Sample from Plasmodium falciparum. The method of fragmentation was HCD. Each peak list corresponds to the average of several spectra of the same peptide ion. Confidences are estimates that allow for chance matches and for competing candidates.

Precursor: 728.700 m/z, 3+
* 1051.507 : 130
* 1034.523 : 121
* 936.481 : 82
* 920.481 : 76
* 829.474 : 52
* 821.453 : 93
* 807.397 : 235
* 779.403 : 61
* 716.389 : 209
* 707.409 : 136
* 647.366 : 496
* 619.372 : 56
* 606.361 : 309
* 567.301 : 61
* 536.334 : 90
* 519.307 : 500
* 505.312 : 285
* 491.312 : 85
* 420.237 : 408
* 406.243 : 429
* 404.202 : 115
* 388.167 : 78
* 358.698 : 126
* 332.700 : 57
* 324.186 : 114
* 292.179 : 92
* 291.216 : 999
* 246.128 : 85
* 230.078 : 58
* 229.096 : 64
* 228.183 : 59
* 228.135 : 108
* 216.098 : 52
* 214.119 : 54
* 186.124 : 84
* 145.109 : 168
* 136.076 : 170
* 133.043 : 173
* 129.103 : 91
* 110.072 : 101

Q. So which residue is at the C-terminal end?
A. Lysine, i.e. K.

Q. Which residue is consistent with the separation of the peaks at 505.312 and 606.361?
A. The interval measures 101.049 and matches threonine (T), residue mass 101.048.

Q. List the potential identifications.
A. [iTRAQ4plex]-FQVQC[Carbamidomethyl]LNVDDNTTVDK[iTRAQ4plex] (0.99)

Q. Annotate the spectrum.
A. 133.043 -> imm. C(cam), 145.109 -> intact tag, 186.124 -> int. NV-28, 214.119 -> int. NV, 216.098 -> int. NT, 228.135 -> int. QV, 230.078 -> int. DN, 291.216 -> y1, 292.179 -> b1, 388.167 -> int. VQC[Carbamidomethyl], 406.243 -> y2, 420.237 -> b2, 491.312 -> a3, 505.312 -> y3, 519.307 -> b3, 606.361 -> y4, 619.372 -> a4, 647.366 -> b4, 707.409 -> y5, 779.403 -> a5, 807.397 -> b5, 821.453 -> y6, 920.481 -> b6, 936.481 -> y7, 1034.523 -> b7, 1051.507 -> y8

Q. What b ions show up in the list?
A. b1, b2, b3, b4, b5, b6 and b7.

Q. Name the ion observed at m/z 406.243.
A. For m/z 406.243, the assignment is y2: the last 2 residues (DK), charge 1+.